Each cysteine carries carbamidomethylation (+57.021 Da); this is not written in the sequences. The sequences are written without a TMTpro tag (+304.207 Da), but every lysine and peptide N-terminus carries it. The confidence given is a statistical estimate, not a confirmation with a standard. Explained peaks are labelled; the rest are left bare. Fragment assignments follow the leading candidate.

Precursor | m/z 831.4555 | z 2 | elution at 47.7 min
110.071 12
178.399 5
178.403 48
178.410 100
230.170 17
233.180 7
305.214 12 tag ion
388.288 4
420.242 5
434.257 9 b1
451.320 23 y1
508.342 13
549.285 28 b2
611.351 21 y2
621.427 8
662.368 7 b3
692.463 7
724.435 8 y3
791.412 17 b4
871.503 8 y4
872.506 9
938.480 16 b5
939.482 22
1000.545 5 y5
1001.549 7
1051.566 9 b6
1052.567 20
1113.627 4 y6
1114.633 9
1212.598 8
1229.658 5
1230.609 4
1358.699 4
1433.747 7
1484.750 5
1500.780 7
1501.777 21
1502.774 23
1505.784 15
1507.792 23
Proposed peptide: EDIEFICK
Chance of being right: 99%
Elemental formula: C62[13C]14H122N12[15N]4O22S | Calculated monoisotopic mass: 1660.8991 Da | Mass error: -1.6 ppm | Share of listed intensity explained: 29% | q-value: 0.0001 | From protein: T-complex protein 1 subunit delta (CCT4, P50991) | Order not fixed by the main ion series: none

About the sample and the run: Sample source (organism): Homo sapiens. Digestion of the proteins employed trypsin. These are HCD spectra acquired on Orbitrap Fusion Lumos.